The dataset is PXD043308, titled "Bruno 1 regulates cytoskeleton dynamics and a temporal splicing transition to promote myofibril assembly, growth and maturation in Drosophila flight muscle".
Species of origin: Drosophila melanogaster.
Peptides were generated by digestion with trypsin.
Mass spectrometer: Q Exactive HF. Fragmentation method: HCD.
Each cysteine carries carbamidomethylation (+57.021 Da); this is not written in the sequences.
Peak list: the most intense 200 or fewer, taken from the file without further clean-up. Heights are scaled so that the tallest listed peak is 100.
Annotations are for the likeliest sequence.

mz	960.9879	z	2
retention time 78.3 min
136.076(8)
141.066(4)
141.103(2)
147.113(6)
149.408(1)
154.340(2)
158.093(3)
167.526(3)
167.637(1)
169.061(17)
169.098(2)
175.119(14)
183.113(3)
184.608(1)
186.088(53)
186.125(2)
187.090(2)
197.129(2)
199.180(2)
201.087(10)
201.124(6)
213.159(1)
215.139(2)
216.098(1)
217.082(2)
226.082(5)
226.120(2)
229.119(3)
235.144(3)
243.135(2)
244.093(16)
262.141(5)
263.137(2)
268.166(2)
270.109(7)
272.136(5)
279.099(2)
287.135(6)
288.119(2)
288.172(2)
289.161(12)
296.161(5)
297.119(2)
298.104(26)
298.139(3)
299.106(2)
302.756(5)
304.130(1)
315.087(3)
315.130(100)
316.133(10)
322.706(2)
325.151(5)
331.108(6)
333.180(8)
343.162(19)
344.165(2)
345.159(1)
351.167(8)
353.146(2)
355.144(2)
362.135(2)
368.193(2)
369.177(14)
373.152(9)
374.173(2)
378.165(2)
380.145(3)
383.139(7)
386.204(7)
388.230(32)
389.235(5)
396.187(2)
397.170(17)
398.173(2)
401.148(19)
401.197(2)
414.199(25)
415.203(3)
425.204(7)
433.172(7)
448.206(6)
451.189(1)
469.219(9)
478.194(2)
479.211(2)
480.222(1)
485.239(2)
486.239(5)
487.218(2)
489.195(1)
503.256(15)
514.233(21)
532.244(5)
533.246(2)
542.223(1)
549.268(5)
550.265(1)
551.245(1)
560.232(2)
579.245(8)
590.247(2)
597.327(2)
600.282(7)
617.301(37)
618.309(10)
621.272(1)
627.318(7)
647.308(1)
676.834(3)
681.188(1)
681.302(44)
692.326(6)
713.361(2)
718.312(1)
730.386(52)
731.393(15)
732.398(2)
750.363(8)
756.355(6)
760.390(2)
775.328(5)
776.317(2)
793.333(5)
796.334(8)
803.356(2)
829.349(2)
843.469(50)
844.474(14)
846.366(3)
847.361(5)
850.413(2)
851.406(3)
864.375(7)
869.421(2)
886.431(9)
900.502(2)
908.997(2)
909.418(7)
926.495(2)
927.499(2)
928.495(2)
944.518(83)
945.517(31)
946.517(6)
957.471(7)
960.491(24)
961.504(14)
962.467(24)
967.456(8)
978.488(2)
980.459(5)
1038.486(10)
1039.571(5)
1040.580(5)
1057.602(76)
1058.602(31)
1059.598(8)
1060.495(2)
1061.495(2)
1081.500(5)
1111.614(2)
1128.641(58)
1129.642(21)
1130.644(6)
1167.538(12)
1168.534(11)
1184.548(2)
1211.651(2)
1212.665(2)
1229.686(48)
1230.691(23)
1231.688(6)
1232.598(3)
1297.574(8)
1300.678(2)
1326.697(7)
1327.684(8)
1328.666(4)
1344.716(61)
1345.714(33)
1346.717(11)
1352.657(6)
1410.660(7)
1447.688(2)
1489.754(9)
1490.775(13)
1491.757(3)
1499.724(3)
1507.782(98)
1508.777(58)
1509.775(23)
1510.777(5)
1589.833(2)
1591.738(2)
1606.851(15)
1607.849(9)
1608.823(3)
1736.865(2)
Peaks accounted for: [(315.130, "b3"), (1507.782, "y13"), (944.518, "y8"), (1057.602, "y9"), (1344.716, "y12"), (1508.777, "y13+i"), (1128.641, "y10"), (186.088, "b2"), (730.386, "y6"), (843.469, "y7"), (1229.686, "y11"), (617.301, "y5"), (1345.714, "y12+i"), (388.230, "y3"), (945.517, "y8+i"), (1058.602, "y9+i"), (298.104, "b3-NH3"), (414.199, "b4"), (1509.775, "y13+2i"), (1230.691, "y11+i"), (1129.642, "y10+i"), (343.162, "NEV internal"), (397.170, "b4-NH3"), (169.061, "b2-NH3"), (244.093, "NE internal"), (1606.851, "y14"), (731.393, "y6+i"), (503.256, "y4"), (844.474, "y7+i"), (175.119, "y1"), (289.161, "y2"), (1346.717, "y12+2i"), (316.133, "b3+i"), (618.309, "y5+i"), (1607.849, "y14+i"), (1489.754, "y13-H2O"), (1327.684, "y12-NH3"), (1059.598, "y9+2i"), (136.076, "imm. Y"), (386.204, "a4"), (864.375, "b8"), (1326.697, "y12-H2O"), (270.109, "DTA-H2O internal"), (1130.644, "y10+2i"), (946.517, "y8+2i"), (201.124, "EV-CO internal"), (287.135, "a3"), (1231.688, "y11+2i"), (272.136, "y2-NH3"), (1510.777, "y13+3i"), (325.151, "NEV-H2O internal"), (793.333, "b7"), (389.235, "y3+i"), (226.082, "NE-H2O internal"), (775.328, "b7-H2O"), (846.366, "b8-H2O"), (229.119, "EV internal"), (415.203, "b4+i"), (235.144, "VY-CO internal"), (158.093, "a2"), (380.145, "YDT internal"), (1111.614, "y10-NH3"), (215.139, "LT internal"), (279.099, "YD internal"), (927.499, "y8-NH3"), (1212.665, "y11-NH3"), (297.119, "b3-H2O"), (732.398, "y6+2i"), (713.361, "y6-NH3"), (187.090, "b2+i"), (776.317, "b7-NH3"), (362.135, "YDT-H2O internal"), (263.137, "VY internal"), (398.173, "b4-NH3+i"), (344.165, "NEV internal+i"), (396.187, "b4-H2O"), (197.129, "LT-H2O internal"), (299.106, "b3-NH3+i"), (560.232, "b5-NH3"), (1589.833, "y14-NH3"), (1060.495, "b10-H2O"), (288.119, "DTA internal"), (378.165, "VYD internal"), (928.495, "y8-NH3+i"), (1061.495, "b10-H2O+i"), (479.211, "VYDT internal"), (217.082, "DT internal"), (216.098, "NE-CO internal")]
Putative peptide: ANEVYDTALTLLNDVNR
Match confidence: near certain
PTMs: none; Formula: C82H133N23O30; Precursor error: +1.2 ppm; Bond coverage: 15 of 16; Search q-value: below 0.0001; Protein: Laminin subunit gamma-1 (LanB2, P15215); Organism: Drosophila melanogaster